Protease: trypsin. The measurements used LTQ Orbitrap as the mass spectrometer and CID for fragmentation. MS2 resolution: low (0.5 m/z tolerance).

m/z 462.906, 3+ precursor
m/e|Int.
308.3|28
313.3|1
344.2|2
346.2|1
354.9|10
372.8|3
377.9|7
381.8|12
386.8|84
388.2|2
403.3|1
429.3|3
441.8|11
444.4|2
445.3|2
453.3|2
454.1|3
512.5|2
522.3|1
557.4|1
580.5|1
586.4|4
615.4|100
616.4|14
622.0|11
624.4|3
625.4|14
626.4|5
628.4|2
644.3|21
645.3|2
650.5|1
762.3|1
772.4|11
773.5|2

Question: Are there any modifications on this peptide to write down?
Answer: Yes, the following: oxidation on M8.

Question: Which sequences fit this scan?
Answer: {"SGAKPALM(ox)PDANAK": "99%"}

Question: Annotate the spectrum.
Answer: y6 615.4; y6++ 308.3; y7++ 381.8; y11++ 586.4; y12++ 622.0; b7 625.4; b8 772.4; b8++ 386.8; y7-H2O++ 372.8; y8-H2O++ 429.3; b8-H2O++ 377.9; y6 13C 616.4; b7 13C 626.4; b8 13C 773.5

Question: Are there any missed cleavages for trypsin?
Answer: There are none.